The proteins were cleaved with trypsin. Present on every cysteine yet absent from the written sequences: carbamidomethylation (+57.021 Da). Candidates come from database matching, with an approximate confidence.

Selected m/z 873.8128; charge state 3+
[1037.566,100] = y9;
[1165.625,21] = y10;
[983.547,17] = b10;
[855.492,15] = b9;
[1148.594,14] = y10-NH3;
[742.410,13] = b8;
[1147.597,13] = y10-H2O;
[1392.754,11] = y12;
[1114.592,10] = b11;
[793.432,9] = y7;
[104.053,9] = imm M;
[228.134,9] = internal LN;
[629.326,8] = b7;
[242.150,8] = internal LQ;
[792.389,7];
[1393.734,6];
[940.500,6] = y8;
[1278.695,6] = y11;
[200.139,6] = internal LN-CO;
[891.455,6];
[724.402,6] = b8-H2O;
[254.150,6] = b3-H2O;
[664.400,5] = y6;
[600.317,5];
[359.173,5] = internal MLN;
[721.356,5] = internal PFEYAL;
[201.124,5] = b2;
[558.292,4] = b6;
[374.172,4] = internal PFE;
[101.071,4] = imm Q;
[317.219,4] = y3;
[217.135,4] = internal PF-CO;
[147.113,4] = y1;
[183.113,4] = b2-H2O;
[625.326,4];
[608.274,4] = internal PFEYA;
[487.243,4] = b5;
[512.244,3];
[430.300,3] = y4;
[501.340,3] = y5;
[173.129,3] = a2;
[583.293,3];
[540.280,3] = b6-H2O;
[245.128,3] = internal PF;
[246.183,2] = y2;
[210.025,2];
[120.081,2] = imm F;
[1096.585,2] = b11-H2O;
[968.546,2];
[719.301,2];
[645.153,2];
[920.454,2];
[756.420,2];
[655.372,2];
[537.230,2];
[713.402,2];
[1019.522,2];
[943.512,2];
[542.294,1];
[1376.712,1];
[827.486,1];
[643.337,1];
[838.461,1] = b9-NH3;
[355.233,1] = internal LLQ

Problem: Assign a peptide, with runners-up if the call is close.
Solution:
- VTASQAALLQMLNIQPFEYALAVK (0.99)

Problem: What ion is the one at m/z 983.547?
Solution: m/z 983.547 is assigned as b10, that is, the first 10 residues (VTASQAALLQ), charge 1+.

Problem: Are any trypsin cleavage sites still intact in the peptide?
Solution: Zero.